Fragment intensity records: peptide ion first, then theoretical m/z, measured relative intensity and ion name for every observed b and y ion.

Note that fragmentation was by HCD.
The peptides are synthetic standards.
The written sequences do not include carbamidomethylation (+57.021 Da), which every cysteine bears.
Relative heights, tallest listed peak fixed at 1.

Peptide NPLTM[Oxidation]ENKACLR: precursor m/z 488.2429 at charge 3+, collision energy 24
175.119 = 0.03 (y1)
212.103 = 0.08 (b2)
288.203 = 0.03 (y2)
324.187 = 0.04 (y5^2)
325.187 = 0.09 (b3)
381.208 = 0.13 (y6^2)
445.729 = 0.21 (y7^2)
448.234 = 0.12 (y3)
519.247 = 0.30 (y8^2)
569.771 = 1.00 (y9^2)
626.313 = 0.59 (y10^2)
674.839 = 0.21 (y11^2)

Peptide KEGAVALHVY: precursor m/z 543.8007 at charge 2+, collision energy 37
182.081 = 0.09 (y1)
258.145 = 0.07 (b2)
281.150 = 0.13 (y2)
315.166 = 0.02 (b3)
386.203 = 0.03 (b4)
403.730 = 0.39 (b8^2)
418.208 = 0.27 (y3)
453.264 = 0.03 (b9^2)
485.272 = 0.08 (b5)
531.293 = 0.06 (y4)
556.309 = 0.18 (b6)
602.330 = 0.07 (y5)
669.393 = 1.00 (b7)
701.398 = 0.02 (y6)
772.435 = 0.01 (y7)
806.452 = 0.23 (b8)
829.457 = 0.10 (y8)
958.499 = 0.07 (y9)

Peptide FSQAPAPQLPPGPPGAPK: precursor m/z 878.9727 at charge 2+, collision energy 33
235.108 = 0.02 (b2)
244.166 = 0.08 (y2)
363.166 = 0.11 (b3)
409.232 = 0.02 (y9^2)
434.203 = 0.12 (b4)
469.277 = 0.02 (y5)
531.256 = 0.03 (b5)
566.330 = 0.12 (y6)
578.330 = 0.14 (y12^2)
602.293 = 0.04 (b6)
623.351 = 0.12 (y7)
662.375 = 0.03 (y14^2)
697.893 = 0.02 (y15^2)
720.404 = 0.11 (y8)
817.457 = 1.00 (y9)
930.541 = 0.10 (y10)
940.489 = 0.03 (b9)
1058.599 = 0.01 (y11)
1155.652 = 0.26 (y12)
1226.689 = 0.03 (y13)
1323.742 = 0.21 (y14)
1394.779 = 0.02 (y15)

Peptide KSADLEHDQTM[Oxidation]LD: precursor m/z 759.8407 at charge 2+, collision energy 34
134.045 = 0.08 (y1)
216.134 = 0.28 (b2)
247.129 = 0.46 (y2)
287.171 = 0.15 (b3)
391.196 = 0.10 (b7^2)
394.164 = 0.33 (y3)
402.198 = 0.54 (b4)
448.709 = 0.41 (b8^2)
495.212 = 0.36 (y4)
512.738 = 0.95 (b9^2)
515.282 = 0.21 (b5)
563.262 = 1.00 (b10^2)
623.271 = 0.13 (y5)
636.780 = 0.72 (b11^2)
644.325 = 0.41 (b6)
693.322 = 0.15 (b12^2)
738.297 = 0.10 (y6)
781.384 = 0.56 (b7)
875.356 = 0.23 (y7)
896.411 = 0.85 (b8)
1004.399 = 0.08 (y8)
1024.469 = 0.41 (b9)
1117.483 = 0.05 (y9)
1125.517 = 0.23 (b10)
1272.552 = 0.05 (b11)
1390.579 = 0.05 (y12)

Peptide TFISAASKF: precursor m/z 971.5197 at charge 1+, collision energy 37
249.123 = 1.00 (b2)
294.181 = 0.22 (y2)
362.207 = 0.12 (b3)
381.213 = 0.12 (y3)
449.239 = 0.09 (b4)
452.250 = 0.07 (y4)
520.277 = 0.05 (b5)
523.287 = 0.05 (y5)
610.320 = 0.06 (y6)

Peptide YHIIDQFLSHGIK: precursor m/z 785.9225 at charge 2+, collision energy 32
147.113 = 0.04 (y1)
260.197 = 0.01 (y2)
301.130 = 1.00 (b2)
317.218 = 0.07 (y3)
414.214 = 0.46 (b3)
454.277 = 0.10 (y4)
527.298 = 0.03 (b4)
541.309 = 0.12 (y5)
635.861 = 0.02 (y11^2)
642.325 = 0.05 (b5)
654.393 = 0.05 (y6)
656.328 = 0.08 (b11^2)
704.391 = 0.14 (y12^2)
712.870 = 0.02 (b12^2)
770.383 = 0.03 (b6)
801.462 = 0.05 (y7)
917.452 = 0.03 (b7)
929.520 = 0.09 (y8)
1030.536 = 0.03 (b8)
1044.547 = 0.18 (y9)
1117.568 = 0.01 (b9)
1157.631 = 0.35 (y10)
1270.715 = 0.35 (y11)

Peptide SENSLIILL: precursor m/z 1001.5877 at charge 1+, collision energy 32
217.082 = 0.24 (b2)
245.186 = 0.15 (y2)
331.125 = 0.43 (b3)
358.270 = 0.03 (y3)
418.157 = 0.60 (b4)
531.241 = 1.00 (b5)
644.325 = 0.88 (b6)
757.409 = 0.28 (b7)
870.493 = 0.04 (b8)